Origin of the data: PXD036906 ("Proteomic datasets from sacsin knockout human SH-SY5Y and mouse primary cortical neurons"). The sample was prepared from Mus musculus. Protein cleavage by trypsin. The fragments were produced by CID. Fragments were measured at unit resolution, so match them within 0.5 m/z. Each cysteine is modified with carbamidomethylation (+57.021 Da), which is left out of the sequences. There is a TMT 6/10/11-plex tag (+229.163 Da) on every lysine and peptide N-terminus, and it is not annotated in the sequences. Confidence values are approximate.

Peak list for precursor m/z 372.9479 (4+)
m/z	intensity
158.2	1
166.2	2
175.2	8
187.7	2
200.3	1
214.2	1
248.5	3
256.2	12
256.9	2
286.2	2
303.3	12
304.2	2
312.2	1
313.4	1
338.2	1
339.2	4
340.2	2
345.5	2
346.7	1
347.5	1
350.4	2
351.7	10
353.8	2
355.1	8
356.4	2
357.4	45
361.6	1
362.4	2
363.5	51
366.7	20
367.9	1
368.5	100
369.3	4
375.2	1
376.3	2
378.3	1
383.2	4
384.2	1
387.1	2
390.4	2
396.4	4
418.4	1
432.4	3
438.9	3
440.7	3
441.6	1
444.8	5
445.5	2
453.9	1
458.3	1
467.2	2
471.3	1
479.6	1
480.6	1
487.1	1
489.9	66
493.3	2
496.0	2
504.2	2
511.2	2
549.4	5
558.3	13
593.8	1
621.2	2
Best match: RLGCFDHAQR
Reliability: high
PTMs: only the fixed ones | Calculated mass: 1487.7619 Da | Intensity explained: 30% | From protein: (E3-independent) E2 ubiquitin-conjugating enzyme UBE2O (Ube2o, Q6ZPJ3) | Location: 333-342 | Residues whose order the peaks leave open: R1-F5
Fragment annotation:
158.2	1	?
166.2	2	?
175.2	8	y1
187.7	2	y3^2
200.3	1	?
214.2	1	?
248.5	3	?
256.2	12	y4^2
256.9	2	?
286.2	2	?
303.3	12	y2
304.2	2	?
312.2	1	?
313.4	1	?
338.2	1	?
339.2	4	?
340.2	2	?
345.5	2	?
346.7	1	?
347.5	1	?
350.4	2	?
351.7	10	?
353.8	2	?
355.1	8	?
356.4	2	?
357.4	45	?
361.6	1	?
362.4	2	?
363.5	51	?
366.7	20	b7-18^3
367.9	1	?
368.5	100	?
369.3	4	?
375.2	1	?
376.3	2	?
378.3	1	?
383.2	4	?
384.2	1	?
387.1	2	?
390.4	2	?
396.4	4	?
418.4	1	?
432.4	3	b5^2
438.9	3	?
440.7	3	?
441.6	1	?
444.8	5	?
445.5	2	?
453.9	1	?
458.3	1	?
467.2	2	?
471.3	1	?
479.6	1	?
480.6	1	?
487.1	1	?
489.9	66	b6^2
493.3	2	?
496.0	2	?
504.2	2	?
511.2	2	?
549.4	5	?
558.3	13	b7^2
593.8	1	?
621.2	2	?